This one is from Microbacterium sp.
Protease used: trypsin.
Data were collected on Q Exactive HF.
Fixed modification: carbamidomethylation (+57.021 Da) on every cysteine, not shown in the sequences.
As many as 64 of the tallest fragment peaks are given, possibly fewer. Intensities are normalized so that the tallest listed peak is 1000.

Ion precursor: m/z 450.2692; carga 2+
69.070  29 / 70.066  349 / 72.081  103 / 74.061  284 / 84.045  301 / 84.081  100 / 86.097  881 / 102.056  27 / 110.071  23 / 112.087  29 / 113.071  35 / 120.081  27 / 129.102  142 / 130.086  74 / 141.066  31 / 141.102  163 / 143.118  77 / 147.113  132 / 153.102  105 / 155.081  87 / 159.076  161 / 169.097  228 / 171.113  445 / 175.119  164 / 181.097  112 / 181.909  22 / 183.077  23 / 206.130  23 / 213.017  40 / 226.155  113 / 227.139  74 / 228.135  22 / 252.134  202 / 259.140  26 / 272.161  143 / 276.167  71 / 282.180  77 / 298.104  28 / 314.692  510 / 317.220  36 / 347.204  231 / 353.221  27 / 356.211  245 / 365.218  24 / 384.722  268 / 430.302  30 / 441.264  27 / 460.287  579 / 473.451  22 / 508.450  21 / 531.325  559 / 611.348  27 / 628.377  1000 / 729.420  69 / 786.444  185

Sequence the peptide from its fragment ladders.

For the precursor at m/z 450.2692 in charge state 2+, the neutral mass is 898.524 Da.

The y ions, taken from the C-terminus, build up from water plus a proton (19.018):
y1 175.119: +156.101 = R
y2 276.167: +101.048 = T
y3 347.204: +71.037 = A
y4 460.287: +113.083 = L/I
y5 531.325: +71.038 = A
y6 628.377: +97.052 = P
y7 729.420: +101.043 = T
y8 786.444: +57.024 = G
Intact peptide (MH+) less the final y ion: 113.09 = L/I

Reading the b ions from the N-terminus, with a proton (1.007) as the start:
b2 171.113: +170.106 = tentatively A + V, or G + L/I, order unknown
b3 272.161: +101.048 = T

The sequence assigned to this spectrum is IGTPALATR, and its computed mass is 898.524 Da. The ladders do not distinguish L from I.

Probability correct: 99%
What each peak is: {"175.12": "y1", "276.17": "y2", "347.20": "y3", "460.29": "y4", "531.33": "y5", "628.38": "y6", "314.69": "y6^2", "729.42": "y7", "365.22": "y7^2", "786.44": "y8", "171.11": "b2", "272.16": "b3", "259.14": "y2-NH3", "611.35": "y6-NH3", "356.21": "y7-H2O^2", "384.72": "y8-H2O^2", "153.10": "b2-H2O", "143.12": "a2", "441.26": "parent-H2O^2", "141.07": "GT-H2O internal", "141.10": "PA-CO internal", "159.08": "GT internal", "169.10": "PA internal", "282.18": "PAL internal", "353.22": "PALA internal", "70.07": "P immonium", "74.06": "T immonium", "86.10": "L/I immonium", "112.09": "R-NH3 immonium"}